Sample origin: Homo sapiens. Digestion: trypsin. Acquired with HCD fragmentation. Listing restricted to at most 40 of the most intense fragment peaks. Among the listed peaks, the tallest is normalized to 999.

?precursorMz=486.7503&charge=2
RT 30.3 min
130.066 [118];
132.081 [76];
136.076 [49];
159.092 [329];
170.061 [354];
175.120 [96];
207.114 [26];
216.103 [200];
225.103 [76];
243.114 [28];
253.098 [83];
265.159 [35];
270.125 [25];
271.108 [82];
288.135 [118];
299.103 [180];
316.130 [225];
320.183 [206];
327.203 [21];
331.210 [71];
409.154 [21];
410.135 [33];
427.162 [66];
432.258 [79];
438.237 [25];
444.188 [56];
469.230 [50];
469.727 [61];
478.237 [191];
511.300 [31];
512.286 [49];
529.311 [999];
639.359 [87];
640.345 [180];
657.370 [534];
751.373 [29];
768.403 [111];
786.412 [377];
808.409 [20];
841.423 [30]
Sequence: WQ[+0.9840]QPTGVR - 0.99
Modified residues: deamidation on Q2
Matched intensity: 74%
Residues the ladder does not order: G6-V7
Annotated peaks:
529.311,y5+
657.370,y6+
786.412,y7+
159.092,imm. W
316.130,b2+
320.183,y6-H2O++
478.237,parent-NH3++
299.103,b2-NH3+
640.345,y6-NH3+
288.135,a2+
768.403,y7-H2O+
175.120,y1+
639.359,y6-H2O+
432.258,y4+
331.210,y3+
427.162,b3-NH3+
444.188,b3+
512.286,y5-NH3+
265.159,y5++
511.300,y5-H2O+